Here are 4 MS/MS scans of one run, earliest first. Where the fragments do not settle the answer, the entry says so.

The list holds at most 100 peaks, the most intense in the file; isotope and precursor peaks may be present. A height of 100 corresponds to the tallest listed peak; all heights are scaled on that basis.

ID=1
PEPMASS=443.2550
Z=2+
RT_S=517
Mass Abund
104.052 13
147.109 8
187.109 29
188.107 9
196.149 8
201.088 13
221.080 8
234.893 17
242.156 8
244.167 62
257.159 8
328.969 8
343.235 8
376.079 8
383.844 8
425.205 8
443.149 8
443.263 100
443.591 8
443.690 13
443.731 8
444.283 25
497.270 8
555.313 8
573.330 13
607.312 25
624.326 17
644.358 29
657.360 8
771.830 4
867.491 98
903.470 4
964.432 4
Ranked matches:
  QLAETVPK | 0.99
Calculated mass: 884.4967 Da
Observed mass: 884.495 Da
Peaks accounted for: 244.167: y2+; 644.358: y6+; 624.326: b6-H2O+; 573.330: y5+; 343.235: y3+; 425.205: b4-NH3+; 555.313: y5-H2O+

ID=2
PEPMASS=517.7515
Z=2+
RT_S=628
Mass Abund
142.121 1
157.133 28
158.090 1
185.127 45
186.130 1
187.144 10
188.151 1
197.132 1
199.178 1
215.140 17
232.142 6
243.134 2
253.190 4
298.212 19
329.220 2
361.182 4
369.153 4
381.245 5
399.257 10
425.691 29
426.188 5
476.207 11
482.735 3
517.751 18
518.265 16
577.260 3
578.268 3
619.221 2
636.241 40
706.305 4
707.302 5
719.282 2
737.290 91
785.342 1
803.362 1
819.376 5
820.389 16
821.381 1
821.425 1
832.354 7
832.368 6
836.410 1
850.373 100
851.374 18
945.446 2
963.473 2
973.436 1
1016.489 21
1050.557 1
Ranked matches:
  ALLTC(cam)DEGR | 0.99
Calculated mass: 1033.4862 Da
Observed mass: 1033.488 Da
Peaks accounted for: 850.373: y7+; 737.290: y6+; 185.127: b2+; 636.241: y5+; 425.691: y7++; 157.133: a2+; 298.212: b3+; 517.751: precursor++; 851.374: y7+ iso1; 215.140: int LT; 476.207: y4+; 399.257: b4+; 187.144: int LT-CO; 232.142: y2+; 832.368: y7-H2O+; 381.245: b4-H2O+; 361.182: y3+; 369.153: y6++; 619.221: y5-NH3+; 945.446: y8-H2O+; 719.282: y6-H2O+; 963.473: y8+; 803.362: b7+; 158.090: y1-NH3+; 785.342: b7-H2O+; 186.130: b2+ iso1

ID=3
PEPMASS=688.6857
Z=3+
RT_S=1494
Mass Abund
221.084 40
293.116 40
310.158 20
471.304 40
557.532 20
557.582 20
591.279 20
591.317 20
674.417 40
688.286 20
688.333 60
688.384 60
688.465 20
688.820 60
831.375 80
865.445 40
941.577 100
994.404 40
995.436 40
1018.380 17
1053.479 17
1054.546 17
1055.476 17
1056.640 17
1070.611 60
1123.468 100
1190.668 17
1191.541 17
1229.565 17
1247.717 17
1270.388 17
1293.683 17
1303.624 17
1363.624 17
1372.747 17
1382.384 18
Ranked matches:
  GTRSENEGYEPGLPVIAFK | 0.60
  none of these | 0.40
Observed mass: 2063.035 Da
Peaks accounted for: 941.577: y9+; 1123.468: b10+; 831.375: b8+; 1070.611: y10+; 471.304: y9++; 674.417: y6+; 994.404: b9+

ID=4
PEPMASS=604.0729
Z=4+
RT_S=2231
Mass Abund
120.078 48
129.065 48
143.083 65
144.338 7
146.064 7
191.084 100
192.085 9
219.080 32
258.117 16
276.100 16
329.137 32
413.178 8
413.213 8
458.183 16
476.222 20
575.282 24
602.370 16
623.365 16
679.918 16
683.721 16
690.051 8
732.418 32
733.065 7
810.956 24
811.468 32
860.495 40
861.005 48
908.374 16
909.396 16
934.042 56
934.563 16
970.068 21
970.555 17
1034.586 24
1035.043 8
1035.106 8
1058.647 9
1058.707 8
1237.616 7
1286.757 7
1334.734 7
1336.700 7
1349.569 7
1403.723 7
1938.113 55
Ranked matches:
  SMGAEAFVDFLTSKDLVKDVIK | 0.90
Calculated mass: 2412.2610 Da
Observed mass: 2412.262 Da
Peaks accounted for: 191.084: a2+; 934.042: y16++; 1938.113: y17+; 120.078: immonium F; 129.065: int GA; 860.495: y15++; 219.080: b2+; 732.418: y20+++; 810.956: y14++; 276.100: b3+; 623.365: y11++; 679.918: y12++; 908.374: b9+; 192.085: a2+ iso1

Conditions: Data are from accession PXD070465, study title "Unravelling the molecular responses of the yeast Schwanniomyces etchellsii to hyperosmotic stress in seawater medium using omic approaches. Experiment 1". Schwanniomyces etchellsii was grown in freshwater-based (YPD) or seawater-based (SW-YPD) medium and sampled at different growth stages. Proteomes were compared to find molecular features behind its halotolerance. Cells lysed, protein cleaned on 1D SDS-PAGE gel, trypsin digestion; nanoLC C18, 45 min gradient, TripleTOF 6600plus in SWATH mode, spectral library from gel slices. Peptides were generated by digestion with trypsin. Run on TripleTOF 6600+.